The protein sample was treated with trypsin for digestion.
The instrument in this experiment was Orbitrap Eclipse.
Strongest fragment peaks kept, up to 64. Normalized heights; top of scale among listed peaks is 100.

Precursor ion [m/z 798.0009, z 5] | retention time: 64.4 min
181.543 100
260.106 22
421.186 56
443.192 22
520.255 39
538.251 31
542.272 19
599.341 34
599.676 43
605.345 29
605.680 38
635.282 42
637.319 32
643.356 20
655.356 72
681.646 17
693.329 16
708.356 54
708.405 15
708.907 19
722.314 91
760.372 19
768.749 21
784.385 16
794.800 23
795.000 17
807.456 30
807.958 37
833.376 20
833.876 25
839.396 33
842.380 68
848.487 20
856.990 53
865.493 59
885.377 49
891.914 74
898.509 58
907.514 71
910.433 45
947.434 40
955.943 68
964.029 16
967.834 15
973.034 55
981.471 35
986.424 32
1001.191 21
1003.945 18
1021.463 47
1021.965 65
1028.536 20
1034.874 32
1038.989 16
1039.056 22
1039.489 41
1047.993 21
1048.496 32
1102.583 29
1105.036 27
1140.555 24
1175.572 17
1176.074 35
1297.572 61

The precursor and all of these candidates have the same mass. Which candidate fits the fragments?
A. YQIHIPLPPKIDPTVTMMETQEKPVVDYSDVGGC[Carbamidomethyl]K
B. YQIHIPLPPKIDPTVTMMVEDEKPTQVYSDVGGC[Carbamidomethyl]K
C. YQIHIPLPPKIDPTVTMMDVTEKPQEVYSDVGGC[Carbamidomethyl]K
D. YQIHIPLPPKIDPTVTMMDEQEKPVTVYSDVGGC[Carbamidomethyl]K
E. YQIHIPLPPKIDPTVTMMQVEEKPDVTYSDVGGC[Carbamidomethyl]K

Selected: E, YQIHIPLPPKIDPTVTMMQVEEKPDVTYSDVGGC[Carbamidomethyl]K.

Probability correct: 99%
Fragment matches:
internal-MQ	260.106
y4	421.186
y8 2+	443.192
y5	520.255
b4	542.272
b16 3+	605.345
b16 3+ isotope	605.680
y6	635.282
b5	655.356
b12 2+	708.405
b12 2+ isotope	708.907
y7	722.314
b14 2+	807.456
b14 2+ isotope	807.958
y15-H2O 2+	833.376
y15-H2O 2+ isotope	833.876
y15 2+	842.380
b15 2+	856.990
b7	865.493
y8	885.377
y16 2+	891.914
b16-H2O 2+	898.509
b16 2+	907.514
y17-NH3 2+	947.434
y17 2+	955.943
b17-H2O 2+	964.029
b25 3+	967.834
b17 2+	973.034
y9	986.424
y18 2+	1021.463
y18 2+ isotope	1021.965
b19 2+	1102.583
y12	1297.572